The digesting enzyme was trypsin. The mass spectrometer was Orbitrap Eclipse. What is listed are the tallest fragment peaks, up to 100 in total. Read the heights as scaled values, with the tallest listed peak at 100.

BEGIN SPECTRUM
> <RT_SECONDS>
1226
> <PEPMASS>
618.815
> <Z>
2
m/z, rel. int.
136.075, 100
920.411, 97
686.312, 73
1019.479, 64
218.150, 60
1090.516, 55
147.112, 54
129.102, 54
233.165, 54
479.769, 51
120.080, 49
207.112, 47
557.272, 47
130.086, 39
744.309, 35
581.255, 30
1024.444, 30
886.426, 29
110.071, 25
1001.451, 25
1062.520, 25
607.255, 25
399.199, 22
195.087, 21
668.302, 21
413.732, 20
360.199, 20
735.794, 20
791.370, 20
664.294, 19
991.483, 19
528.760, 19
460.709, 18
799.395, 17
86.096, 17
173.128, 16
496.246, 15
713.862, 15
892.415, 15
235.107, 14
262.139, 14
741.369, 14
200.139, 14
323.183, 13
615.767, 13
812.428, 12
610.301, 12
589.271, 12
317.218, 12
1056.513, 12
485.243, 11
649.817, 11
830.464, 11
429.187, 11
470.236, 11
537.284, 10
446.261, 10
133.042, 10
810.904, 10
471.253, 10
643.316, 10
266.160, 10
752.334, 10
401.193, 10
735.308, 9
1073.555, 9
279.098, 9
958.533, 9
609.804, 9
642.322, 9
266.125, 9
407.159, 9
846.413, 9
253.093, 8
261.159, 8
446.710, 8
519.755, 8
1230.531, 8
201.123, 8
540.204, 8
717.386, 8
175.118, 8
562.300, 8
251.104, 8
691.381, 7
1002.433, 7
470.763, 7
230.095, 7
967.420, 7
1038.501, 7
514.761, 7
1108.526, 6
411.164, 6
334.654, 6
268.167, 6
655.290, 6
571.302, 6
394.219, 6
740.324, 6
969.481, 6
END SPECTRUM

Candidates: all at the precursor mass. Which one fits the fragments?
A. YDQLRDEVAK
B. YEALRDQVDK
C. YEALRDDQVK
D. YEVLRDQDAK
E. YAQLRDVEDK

YDQLRDEVAK, labeled A.

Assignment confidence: 99%
Fragment assignments: 86.096 [imm(L/I)]; 129.102 [y1-H2O+]; 130.086 [y1-NH3+]; 136.075 [imm(Y)]; 147.112 [y1+]; 200.139 [y2-H2O+]; 201.123 [y2-NH3+]; 218.150 [y2+]; 251.104 [a2+]; 279.098 [b2+]; 317.218 [y3+]; 407.159 [b3+]; 446.261 [y4+]; 460.709 [b7++]; 470.763 [y8-H2O++]; 471.253 [y8-NH3++]; 479.769 [y8++]; 537.284 [y9++]; 609.804 [precursor-H2O++]; 610.301 [precursor-NH3++]; 717.386 [y6+]; 791.370 [b6+]; 830.464 [y7+]; 892.415 [a7+]; 920.411 [b7+]; 958.533 [y8+]; 991.483 [a8+]; 1019.479 [b8+]; 1062.520 [a9+]; 1073.555 [y9+]; 1090.516 [b9+]
Likely interfering peptide: YAGHKPSIDSIESAHDK, charge 3, m/z 618.97; its peaks: 235.107 [b2+]; 262.139 [y2+]; 399.199 [y3+]; 429.187 [b4+]; 470.236 [y4+]; 557.272 [y5+]; 686.312 [y6+]; 741.369 [b7+]; 799.395 [y7+]; 886.426 [y8+]; 969.481 [b9+]; 1001.451 [y9+]; 1056.513 [b10+]